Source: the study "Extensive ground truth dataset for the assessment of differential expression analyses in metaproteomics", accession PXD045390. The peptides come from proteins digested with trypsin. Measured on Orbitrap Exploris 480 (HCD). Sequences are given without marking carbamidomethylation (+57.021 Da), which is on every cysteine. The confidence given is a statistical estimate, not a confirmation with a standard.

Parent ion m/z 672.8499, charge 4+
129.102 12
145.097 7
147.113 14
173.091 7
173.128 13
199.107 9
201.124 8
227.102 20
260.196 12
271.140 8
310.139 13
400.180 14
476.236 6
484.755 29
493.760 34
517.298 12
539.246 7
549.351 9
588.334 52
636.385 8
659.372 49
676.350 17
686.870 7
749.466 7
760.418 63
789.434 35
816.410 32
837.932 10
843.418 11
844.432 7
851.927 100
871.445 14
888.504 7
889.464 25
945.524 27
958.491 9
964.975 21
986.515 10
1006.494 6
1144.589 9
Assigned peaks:
m/z 147.11: y1
m/z 260.20: y2
m/z 517.30: y4
m/z 588.33: y5
m/z 659.37: y6
m/z 760.42: y7
m/z 889.46: y8
m/z 986.52: y9
m/z 493.76: y9++
m/z 549.35: b5
m/z 636.39: b6
m/z 749.47: b7
m/z 686.87: b13++
m/z 816.41: b16++
m/z 851.93: b17++
m/z 964.98: b19++
m/z 129.10: y1-H2O
m/z 871.45: y8-H2O
m/z 484.76: y9-H2O++
m/z 843.42: b17-NH3++
m/z 1006.49: b20-H2O++
m/z 145.10: int TA-CO
m/z 173.09: int TA
m/z 173.13: int LS-CO
m/z 199.11: int PE-CO
m/z 201.12: int LS
m/z 227.10: int PE
Rank 1: KVHALSIGENSVHGSDAPETAAQEIK
Chance of being right: 90%
Molecular formula: C114H186N34O41 | Monoisotopic mass: 2687.3515 Da | Matched intensity: 78% | Backbone bonds with an ion: 13 of 25 | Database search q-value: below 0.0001 | Measured neutral mass: 2687.370 Da
Looks chimeric with: VGNEGVITVEEAK (2+, m/z 672.85): b3 271.14, b4 400.18, y4 476.24, y6 676.35, y7 789.43, y8 888.50, y9 945.52